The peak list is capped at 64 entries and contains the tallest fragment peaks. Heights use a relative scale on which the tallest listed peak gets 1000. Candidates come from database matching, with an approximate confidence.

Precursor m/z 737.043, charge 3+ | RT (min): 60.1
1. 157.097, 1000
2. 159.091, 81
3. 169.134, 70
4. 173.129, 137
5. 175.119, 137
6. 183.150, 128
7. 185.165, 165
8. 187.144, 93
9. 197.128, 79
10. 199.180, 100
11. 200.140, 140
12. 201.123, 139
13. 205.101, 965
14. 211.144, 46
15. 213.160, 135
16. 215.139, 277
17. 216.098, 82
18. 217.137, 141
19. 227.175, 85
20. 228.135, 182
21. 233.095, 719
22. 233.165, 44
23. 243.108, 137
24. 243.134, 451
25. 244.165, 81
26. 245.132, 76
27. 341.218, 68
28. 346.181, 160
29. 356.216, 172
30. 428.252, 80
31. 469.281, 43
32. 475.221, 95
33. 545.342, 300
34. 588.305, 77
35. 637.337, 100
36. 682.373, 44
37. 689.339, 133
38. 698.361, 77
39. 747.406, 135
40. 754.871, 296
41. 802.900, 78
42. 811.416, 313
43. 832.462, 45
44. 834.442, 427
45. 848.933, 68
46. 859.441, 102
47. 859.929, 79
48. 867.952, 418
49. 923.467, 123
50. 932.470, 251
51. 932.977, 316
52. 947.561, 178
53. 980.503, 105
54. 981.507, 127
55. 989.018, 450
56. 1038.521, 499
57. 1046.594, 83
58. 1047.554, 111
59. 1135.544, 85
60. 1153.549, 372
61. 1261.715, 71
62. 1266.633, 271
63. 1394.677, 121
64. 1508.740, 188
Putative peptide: TMLELLNQLDGFSSDERIK
Certainty: 99%
Not ruled out: -
Modifications: none
Formula: C95H157N25O33S
Stretches of unproven order: T1-M2, S14-D15, E16-K19
Annotation:
| m/z | ion |
|---|---|
| 545.34 | y(4) |
| 747.41 | y(6) |
| 834.44 | y(7) |
| 981.51 | y(8) |
| 1038.52 | y(9) |
| 1153.55 | y(10) |
| 1266.63 | y(11) |
| 1394.68 | y(12) |
| 1508.74 | y(13) |
| 754.87 | y(13)++ |
| 811.42 | y(14)++ |
| 867.95 | y(15)++ |
| 932.47 | y(16)++ |
| 989.02 | y(17)++ |
| 233.10 | b(2) |
| 346.18 | b(3) |
| 475.22 | b(4) |
| 588.31 | b(5) |
| 200.14 | y(3)-NH3++ |
| 1135.54 | y(10)-H2O |
| 689.34 | y(12)-NH3++ |
| 802.90 | y(14)-NH3++ |
| 859.44 | y(15)-NH3++ |
| 923.47 | y(16)-H2O++ |
| 980.50 | y(17)-NH3++ |
| 205.10 | a(2) |
| 199.18 | int. LL-CO |
| 215.14 | int. LE-CO |
| 217.14 | int. ML-CO |
| 227.18 | int. LL |
| 228.14 | int. LN |
| 243.11 | int. NQ |
| 243.13 | int. LE |
| 245.13 | int. ML |
| 341.22 | int. LLN |
| 356.22 | int. LEL |
| 469.28 | int. LLNQ |
| 932.98 | y(16)++ isotope |

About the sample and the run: Enzyme: trypsin. The data come from Q Exactive HF.